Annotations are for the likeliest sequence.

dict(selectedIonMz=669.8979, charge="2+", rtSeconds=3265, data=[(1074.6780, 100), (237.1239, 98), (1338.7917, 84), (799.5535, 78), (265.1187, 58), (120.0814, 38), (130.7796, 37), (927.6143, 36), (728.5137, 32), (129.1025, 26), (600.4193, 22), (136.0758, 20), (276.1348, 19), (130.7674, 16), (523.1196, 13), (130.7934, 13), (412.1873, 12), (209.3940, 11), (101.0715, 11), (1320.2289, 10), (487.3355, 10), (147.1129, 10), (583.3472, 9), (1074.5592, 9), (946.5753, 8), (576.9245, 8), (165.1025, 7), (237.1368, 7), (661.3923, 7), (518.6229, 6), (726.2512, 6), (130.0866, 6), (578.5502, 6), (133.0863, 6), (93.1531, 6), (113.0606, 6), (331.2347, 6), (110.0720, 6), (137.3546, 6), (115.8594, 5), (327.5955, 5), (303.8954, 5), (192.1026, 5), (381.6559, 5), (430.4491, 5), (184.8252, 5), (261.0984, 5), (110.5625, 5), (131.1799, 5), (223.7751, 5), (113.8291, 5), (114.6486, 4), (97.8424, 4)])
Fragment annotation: y1 +K 147.1129; y3 +AL 331.2347; y4 +R 487.3355; y5 +I 600.4193; y6 +K 728.5137; y7 +A 799.5535; y8 +Q 927.6143; y9 +F 1074.6780; b2 +TY 265.1187; b3 +F 412.1873; y1-H2O 129.1025; y1-NH3 130.0866; a2 237.1239; precursor-NH3^2+ 661.3923; precursor 1338.7917; internal FQ 276.1348; immonium Q 101.0715; immonium F 120.0814; immonium Y 136.0758
Interpretation: TYFQAKIRALK
Match confidence: very strong, 99%
Monoisotopic mass: 1337.7820 Da | Error: -0.5 ppm | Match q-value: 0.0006 | Observed mass: 1337.781 Da | Order not shown by the fragments: T1-Y2, A9-L10

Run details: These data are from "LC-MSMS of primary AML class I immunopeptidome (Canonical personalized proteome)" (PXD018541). This one is from Homo sapiens. The sample: material: leukemic blasts; clinical group: acute myeloid leukemia; extract: MHC class I peptides. The peptides went into the measurement without being digested by a protease. The peptides were measured on Q Exactive HF.